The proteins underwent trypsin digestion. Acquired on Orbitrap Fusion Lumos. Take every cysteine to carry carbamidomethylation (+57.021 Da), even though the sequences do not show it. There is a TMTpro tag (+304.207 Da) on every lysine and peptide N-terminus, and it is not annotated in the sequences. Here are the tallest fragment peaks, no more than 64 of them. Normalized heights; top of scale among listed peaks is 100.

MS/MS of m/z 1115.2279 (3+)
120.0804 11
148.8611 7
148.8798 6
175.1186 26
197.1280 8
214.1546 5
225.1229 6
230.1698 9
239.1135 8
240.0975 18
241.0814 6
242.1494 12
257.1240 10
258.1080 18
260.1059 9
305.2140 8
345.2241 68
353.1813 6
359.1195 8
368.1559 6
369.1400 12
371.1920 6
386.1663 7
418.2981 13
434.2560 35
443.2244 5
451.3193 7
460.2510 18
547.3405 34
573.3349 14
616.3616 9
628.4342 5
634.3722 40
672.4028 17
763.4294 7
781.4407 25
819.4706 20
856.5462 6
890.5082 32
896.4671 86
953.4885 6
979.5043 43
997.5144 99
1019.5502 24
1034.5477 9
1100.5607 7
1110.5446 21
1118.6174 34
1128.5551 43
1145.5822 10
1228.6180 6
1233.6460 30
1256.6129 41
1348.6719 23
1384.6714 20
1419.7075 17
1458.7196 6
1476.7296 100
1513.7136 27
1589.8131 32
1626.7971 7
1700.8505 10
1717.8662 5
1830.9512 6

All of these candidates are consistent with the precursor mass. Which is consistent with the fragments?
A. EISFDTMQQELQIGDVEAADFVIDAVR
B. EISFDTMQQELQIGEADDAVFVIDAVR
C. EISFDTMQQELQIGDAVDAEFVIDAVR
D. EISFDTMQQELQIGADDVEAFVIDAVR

D (EISFDTMQQELQIGADDVEAFVIDAVR).

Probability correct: 99%
Peaks accounted for: 120.0804 is immonium F | 175.1186 is y_1 | 214.1546 is int. LQ-CO | 240.0975 is int. QE-H2O | 242.1494 is int. LQ | 257.1240 is int. QQ | 258.1080 is int. QE | 260.1059 is int. MQ | 305.2140 is whole tag | 345.2241 is y_3 | 353.1813 is int. QEL-H2O | 359.1195 is int. GADD | 368.1559 is int. QQE-H2O | 371.1920 is int. QEL | 386.1663 is int. QQE | 434.2560 is b_1 | 443.2244 is y_4-NH3 | 460.2510 is y_4 | 547.3405 is b_2 | 573.3349 is y_5 | 616.3616 is b_3-H2O | 634.3722 is b_3 | 672.4028 is y_6 | 763.4294 is b_4-H2O | 781.4407 is b_4 | 819.4706 is y_7 | 890.5082 is y_8 | 896.4671 is b_5 | 979.5043 is b_6-H2O | 997.5144 is b_6 | 1019.5502 is y_9 | 1100.5607 is a_7 | 1110.5446 is b_7-H2O | 1118.6174 is y_10 | 1128.5551 is b_7 | 1228.6180 is a_8 | 1233.6460 is y_11 | 1256.6129 is b_8 | 1348.6719 is y_12 | 1384.6714 is b_9 | 1419.7075 is y_13 | 1458.7196 is y_14-H2O | 1476.7296 is y_14 | 1513.7136 is b_10 | 1589.8131 is y_15 | 1626.7971 is b_11 | 1700.8505 is y_16-NH3 | 1717.8662 is y_16 | 1830.9512 is y_17